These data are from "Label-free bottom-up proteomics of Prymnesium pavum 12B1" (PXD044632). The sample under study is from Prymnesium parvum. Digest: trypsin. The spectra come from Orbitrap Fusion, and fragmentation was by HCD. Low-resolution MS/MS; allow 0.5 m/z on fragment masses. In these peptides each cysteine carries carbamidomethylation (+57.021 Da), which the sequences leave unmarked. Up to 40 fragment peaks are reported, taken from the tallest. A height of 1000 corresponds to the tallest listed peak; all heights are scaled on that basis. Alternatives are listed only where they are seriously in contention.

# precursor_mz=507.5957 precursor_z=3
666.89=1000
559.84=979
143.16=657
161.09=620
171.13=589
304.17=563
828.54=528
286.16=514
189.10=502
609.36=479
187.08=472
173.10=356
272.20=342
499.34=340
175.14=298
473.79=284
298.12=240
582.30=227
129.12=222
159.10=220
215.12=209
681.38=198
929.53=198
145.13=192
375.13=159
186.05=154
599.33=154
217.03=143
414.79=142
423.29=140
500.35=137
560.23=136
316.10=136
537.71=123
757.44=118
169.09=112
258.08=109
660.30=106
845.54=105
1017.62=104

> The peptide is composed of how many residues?
14 residues long.

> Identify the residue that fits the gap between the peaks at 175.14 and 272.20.
Delta = 97.06; match: proline (P) (residue mass 97.05).

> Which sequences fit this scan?
#1 STDVTATFVNGRPR - 99%

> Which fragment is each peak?
* 666.89 = y(12)++
* 559.84 = y(10)++
* 161.09 = a(2)
* 171.13 = b(2)-H2O
* 304.17 = b(3)
* 286.16 = b(3)-H2O
* 189.10 = b(2)
* 609.36 = y(11)++
* 272.20 = y(2)
* 175.14 = y(1)
* 473.79 = y(8)++
* 582.30 = y(5)-NH3
* 681.38 = y(6)-NH3
* 929.53 = y(8)-NH3
* 375.13 = a(4)
* 599.33 = y(5)
* 423.29 = y(7)++
* 845.54 = y(7)
* 1017.62 = y(9)